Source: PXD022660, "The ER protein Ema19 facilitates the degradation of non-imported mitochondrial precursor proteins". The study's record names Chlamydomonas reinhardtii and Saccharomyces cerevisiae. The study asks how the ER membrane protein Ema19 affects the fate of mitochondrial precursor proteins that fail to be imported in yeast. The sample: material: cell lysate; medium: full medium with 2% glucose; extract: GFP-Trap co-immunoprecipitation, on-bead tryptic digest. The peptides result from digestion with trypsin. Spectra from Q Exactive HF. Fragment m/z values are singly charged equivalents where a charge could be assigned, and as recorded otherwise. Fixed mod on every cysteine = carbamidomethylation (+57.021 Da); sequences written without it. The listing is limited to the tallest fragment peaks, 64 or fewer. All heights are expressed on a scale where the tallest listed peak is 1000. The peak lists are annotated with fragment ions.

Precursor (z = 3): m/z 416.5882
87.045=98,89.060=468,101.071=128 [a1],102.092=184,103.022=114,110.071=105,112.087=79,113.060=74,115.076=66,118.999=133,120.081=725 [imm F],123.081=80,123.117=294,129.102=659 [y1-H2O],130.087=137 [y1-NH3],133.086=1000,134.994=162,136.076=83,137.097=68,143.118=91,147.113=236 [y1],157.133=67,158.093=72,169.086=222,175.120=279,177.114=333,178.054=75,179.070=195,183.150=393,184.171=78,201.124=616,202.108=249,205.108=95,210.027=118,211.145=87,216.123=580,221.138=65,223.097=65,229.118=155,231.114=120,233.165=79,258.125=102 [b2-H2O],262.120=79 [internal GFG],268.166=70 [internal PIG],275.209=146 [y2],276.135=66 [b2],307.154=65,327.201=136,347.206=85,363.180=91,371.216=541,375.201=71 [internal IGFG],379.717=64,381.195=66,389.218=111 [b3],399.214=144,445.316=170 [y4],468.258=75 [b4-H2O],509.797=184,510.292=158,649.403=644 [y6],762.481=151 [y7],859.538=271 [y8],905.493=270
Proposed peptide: QFIPIGFGIKK
Posterior probability: 0.99
Next best: -
Modified residues: none
Formula: C62H98N14O13
Precursor error: -0.8 ppm
Source protein: Elongation factor 1-beta (EFB1, P32471)
Specificity: one end was not made by the enzyme
Stretches of unproven order: Q1-F2, G6-F7, G8-I9